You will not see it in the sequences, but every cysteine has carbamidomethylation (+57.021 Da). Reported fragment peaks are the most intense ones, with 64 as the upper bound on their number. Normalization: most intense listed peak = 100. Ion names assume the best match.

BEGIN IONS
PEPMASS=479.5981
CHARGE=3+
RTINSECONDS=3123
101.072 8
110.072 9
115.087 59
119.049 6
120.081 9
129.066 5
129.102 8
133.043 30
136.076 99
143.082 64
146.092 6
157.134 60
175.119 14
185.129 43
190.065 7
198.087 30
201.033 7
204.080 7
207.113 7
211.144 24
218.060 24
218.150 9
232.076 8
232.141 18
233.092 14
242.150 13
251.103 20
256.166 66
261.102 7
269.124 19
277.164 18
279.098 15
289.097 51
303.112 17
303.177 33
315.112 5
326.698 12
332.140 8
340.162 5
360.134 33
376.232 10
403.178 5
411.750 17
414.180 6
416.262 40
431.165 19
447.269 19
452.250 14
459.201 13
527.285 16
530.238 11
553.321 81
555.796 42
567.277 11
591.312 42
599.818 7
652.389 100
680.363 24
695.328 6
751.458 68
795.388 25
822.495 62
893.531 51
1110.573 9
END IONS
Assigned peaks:
mz,ion
175.119,y1 +R
232.141,y2 +G
303.177,y3 +A
416.262,y4 +L
553.321,y5 +H
277.164,y5²⁺
652.389,y6 +V
326.698,y6²⁺
751.458,y7 +V
376.232,y7²⁺
822.495,y8 +A
411.750,y8²⁺
893.531,y9 +A
447.269,y9²⁺
527.285,y10²⁺ +C
555.796,y11²⁺ +G
591.312,y12²⁺ +A
143.082,b2 +AA
256.166,b3 +L
115.087,a2
101.072,AG-CO internal
129.066,AG internal
157.134,AL-CO internal
185.129,AL internal
190.065,GC-CO internal
204.080,CA-CO internal
218.060,GC internal
232.076,CA internal
242.150,LAG internal
289.097,AGC internal
303.112,CAA internal
360.134,AGCA internal
110.072,immonium H
133.043,immonium C(cam)
ID: AALAGCAAVVHLAGR [99%]
PTMs: only the fixed ones
Mass error: +0.5 ppm
From protein: NAD-dependent epimerase/dehydratase (Pden_3553, A1B7X9)
Location: 54-68
Species: Paracoccus denitrificans
Order not fixed by the main ion series: none

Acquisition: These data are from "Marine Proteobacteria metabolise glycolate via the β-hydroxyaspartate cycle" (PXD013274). The sample was obtained from Paracoccus denitrificans PD1222. Experimental condition: strain: PD1222; material: cells; time: mid-exponential phase; extract: SDS lysate, tryptic peptides (SP3). The enzyme used for digestion was trypsin. MS instrument: Q Exactive.